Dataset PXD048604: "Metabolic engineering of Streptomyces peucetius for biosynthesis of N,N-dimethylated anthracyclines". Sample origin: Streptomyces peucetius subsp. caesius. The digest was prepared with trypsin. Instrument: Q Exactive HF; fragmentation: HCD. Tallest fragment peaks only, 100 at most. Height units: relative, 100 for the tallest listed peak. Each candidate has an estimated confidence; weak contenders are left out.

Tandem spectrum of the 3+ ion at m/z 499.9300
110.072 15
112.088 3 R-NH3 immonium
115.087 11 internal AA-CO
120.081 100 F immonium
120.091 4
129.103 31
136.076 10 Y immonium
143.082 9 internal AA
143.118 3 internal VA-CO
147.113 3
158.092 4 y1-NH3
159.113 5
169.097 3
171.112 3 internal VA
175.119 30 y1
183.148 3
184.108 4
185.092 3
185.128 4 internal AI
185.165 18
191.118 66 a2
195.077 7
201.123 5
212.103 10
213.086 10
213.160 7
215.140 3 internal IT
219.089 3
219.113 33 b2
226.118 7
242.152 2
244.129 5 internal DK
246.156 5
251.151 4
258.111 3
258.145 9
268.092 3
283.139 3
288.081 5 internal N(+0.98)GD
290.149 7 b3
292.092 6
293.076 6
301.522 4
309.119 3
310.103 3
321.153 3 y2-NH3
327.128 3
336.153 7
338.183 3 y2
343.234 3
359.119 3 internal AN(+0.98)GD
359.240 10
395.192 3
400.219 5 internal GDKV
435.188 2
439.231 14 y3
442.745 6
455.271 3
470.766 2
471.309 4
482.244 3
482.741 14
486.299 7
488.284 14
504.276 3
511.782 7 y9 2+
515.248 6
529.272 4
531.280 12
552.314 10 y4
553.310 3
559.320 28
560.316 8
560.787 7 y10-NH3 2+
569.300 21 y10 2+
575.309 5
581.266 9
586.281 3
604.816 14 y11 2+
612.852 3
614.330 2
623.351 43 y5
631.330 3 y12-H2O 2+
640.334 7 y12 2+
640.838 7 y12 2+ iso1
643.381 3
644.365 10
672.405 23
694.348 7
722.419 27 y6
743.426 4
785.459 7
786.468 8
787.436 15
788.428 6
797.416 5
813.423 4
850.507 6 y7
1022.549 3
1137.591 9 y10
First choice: AFAAN(+0.98)GDKVAITYR (0.99)
Modified residues: deamidation on N5
Molecular formula: C67H104N18O21
Mass error: +3.9 ppm
Share of listed intensity explained: 52%
Bonds covered: 11 of 13